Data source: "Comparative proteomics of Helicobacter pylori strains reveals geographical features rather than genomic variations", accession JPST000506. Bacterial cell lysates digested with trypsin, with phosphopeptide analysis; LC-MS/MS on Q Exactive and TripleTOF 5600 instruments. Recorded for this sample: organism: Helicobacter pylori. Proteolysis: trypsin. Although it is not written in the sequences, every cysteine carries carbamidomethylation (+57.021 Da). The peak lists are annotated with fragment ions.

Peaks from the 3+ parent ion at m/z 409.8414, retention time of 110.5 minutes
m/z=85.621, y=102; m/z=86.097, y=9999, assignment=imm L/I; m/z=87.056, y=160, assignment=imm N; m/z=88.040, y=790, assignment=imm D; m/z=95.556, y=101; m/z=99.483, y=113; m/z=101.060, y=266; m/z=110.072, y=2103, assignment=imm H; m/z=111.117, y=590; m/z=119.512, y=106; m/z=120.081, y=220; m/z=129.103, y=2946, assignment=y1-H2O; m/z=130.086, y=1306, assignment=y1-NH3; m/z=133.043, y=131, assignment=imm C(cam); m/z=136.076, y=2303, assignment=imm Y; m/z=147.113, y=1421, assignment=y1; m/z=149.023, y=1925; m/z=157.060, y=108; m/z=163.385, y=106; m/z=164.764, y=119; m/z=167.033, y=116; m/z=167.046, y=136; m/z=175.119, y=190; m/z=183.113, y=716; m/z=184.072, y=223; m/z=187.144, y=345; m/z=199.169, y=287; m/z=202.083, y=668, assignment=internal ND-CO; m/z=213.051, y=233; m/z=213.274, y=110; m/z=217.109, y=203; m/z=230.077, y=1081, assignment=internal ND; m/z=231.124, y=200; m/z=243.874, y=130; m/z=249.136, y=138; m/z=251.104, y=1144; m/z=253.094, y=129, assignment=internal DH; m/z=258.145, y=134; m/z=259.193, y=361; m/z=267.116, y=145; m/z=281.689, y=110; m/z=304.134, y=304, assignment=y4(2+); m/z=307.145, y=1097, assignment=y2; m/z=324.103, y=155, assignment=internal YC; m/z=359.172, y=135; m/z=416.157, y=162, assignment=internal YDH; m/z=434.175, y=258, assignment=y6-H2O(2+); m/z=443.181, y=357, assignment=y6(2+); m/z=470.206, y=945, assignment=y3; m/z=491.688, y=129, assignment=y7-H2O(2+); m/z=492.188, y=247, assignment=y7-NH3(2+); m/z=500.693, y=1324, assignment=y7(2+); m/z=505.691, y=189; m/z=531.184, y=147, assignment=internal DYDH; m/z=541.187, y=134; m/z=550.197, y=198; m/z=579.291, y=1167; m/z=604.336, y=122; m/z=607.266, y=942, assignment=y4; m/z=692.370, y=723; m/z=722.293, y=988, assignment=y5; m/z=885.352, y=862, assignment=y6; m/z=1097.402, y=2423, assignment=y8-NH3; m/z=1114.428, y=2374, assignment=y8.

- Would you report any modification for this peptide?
  No.

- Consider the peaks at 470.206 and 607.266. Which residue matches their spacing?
  Observed 137.060, residue mass 137.059, matched to histidine (H).

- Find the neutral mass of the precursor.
  Using (m/z − 1.00728) × 3, the mass is 1226.502 Da.

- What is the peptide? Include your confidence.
  INDYDHYCK
Reliability: confident

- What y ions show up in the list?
  y1, y2, y3, y4, y5, y6, y7 and y8.

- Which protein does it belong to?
  Hydroxyacid dehydrogenase (BB468_04835, A0AB36S3N4, Helicobacter pylori), residues 119 to 127; it is shared, with other genes numbering 12.

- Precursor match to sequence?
  Computed m/z 409.8415, giving -0.2 ppm error.